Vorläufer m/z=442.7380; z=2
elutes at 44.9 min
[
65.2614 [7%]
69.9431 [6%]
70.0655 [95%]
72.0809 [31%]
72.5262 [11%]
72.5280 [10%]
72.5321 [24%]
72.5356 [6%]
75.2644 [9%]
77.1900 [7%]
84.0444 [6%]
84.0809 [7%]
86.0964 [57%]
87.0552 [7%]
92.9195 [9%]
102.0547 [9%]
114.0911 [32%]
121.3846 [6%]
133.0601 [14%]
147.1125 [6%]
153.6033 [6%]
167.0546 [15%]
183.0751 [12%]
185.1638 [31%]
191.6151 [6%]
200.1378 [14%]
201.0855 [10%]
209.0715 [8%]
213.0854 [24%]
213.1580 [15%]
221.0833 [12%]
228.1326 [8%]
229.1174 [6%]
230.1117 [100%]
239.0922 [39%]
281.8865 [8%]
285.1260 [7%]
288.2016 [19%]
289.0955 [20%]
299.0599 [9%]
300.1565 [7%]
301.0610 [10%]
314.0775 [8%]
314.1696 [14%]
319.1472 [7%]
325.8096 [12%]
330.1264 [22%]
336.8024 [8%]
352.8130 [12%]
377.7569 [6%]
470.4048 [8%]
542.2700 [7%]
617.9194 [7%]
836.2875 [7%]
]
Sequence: LVEAEIPN, high
Mods: none | Formula: C39H65N9O14 | Precursor error: -4.1 ppm | Intensity explained: 51% | Cleavages seen: 3 of 7 | Protein match: Activator of Hsp90 ATPase 1 family protein (NITMOv2_1380, A0A0K2GB41) | Location: 141-148 | Neutral mass: 883.461 Da | Order taken from the database: L1-V2, E3-I6
Fragment assignments: 230.1117 y2, 70.0655 imm(P), 86.0964 imm(L/I), 185.1638 a2, 72.0809 imm(V), 213.0854 y2-NH3, 213.1580 b2, 133.0601 y1, 314.1696 internal-AEI, 183.0751 internal-EA-H2O, 201.0855 internal-EA, 102.0547 imm(E), 87.0552 imm(N), 300.1565 internal-VEA, 229.1174 internal-VE, 84.0444 imm(E-H2O)

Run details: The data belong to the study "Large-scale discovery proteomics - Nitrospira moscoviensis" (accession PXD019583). The sample was obtained from Nitrospira moscoviensis. The protease here was trypsin. Instrument | Q Exactive.